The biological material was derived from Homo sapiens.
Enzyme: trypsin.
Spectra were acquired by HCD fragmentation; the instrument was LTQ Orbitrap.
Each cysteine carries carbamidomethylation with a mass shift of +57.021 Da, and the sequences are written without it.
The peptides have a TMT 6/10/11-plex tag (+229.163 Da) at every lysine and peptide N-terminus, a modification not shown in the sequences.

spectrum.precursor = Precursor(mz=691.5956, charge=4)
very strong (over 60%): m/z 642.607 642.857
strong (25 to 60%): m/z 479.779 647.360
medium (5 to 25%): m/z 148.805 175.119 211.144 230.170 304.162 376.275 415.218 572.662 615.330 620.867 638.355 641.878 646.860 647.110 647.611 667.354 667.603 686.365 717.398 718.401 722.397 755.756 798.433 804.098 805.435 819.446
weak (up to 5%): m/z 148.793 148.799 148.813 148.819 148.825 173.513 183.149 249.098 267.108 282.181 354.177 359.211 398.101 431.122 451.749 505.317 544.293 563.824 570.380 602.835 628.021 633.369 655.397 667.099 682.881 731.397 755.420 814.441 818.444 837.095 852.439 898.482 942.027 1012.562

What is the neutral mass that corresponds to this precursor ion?
2762.353 Da, obtained as 4 × (m/z − 1.00728).

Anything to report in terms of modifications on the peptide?
Yes, namely phosphorylation on S7 and phosphorylation on S15.

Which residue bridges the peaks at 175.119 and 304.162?
A gap of 129.043 fits glutamate (E), residue mass 129.043.

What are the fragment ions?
[(479.779, "y6++"), (686.365, "b5"), (230.170, "whole tag"), (175.119, "y1"), (304.162, "y2"), (615.330, "b4"), (722.397, "b13-H3PO4++"), (667.354, "precursor-H3PO4++++ isotope"), (646.860, "y10-H3PO4++"), (638.355, "b11-H3PO4++"), (667.603, "precursor-H3PO4++++ 2nd isotope"), (544.293, "b3"), (602.835, "b10-H3PO4++"), (667.099, "precursor-H3PO4++++"), (852.439, "b7-H3PO4"), (898.482, "y14-H2O++"), (359.211, "b1")]

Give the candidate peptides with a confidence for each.
  ENAAAPS[+79.9663]PVRAPAPS[+79.9663]PAKEER 0.99

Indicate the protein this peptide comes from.
Paralemmin-1 (PALM, O75781), residues 110 to 130.

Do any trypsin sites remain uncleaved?
Yes, 2; the enzyme did not cut after R10 and K18.